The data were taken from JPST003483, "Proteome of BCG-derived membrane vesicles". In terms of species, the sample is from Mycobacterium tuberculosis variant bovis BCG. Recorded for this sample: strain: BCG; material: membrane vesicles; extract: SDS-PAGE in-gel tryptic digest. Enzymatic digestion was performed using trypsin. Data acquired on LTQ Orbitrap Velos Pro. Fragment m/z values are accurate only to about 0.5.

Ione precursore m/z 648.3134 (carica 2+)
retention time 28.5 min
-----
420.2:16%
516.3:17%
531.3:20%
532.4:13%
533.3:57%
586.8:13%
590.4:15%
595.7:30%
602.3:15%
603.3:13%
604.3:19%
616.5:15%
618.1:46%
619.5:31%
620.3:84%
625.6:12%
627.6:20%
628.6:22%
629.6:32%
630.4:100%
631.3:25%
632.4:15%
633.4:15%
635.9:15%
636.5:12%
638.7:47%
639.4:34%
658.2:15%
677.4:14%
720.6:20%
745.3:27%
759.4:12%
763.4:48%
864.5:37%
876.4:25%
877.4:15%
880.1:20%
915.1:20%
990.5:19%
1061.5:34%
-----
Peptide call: YANAIGSAELAES
Confidence: 99%
Elemental formula: C55H86N14O22 | Error: +6.3 ppm | Share of listed intensity explained: 29% | Cleavages seen: 6 of 12 | From protein: PspA protein (pspA, P9WHP5) | Organism: Mycobacterium tuberculosis | Observed mass: 1294.612 Da | Order taken from the database: Y1-A2, N3-A4, A8-L10, A11-S13
Fragment ions: 420.2: b(4) | 516.3: b(5)-NH3 | 533.3: b(5) | 590.4: b(6) | 639.4: precursor-H2O(2+) | 677.4: b(7) | 745.3: y(8)-H2O | 763.4: y(8) | 876.4: y(9) | 990.5: b(10) | 1061.5: y(11)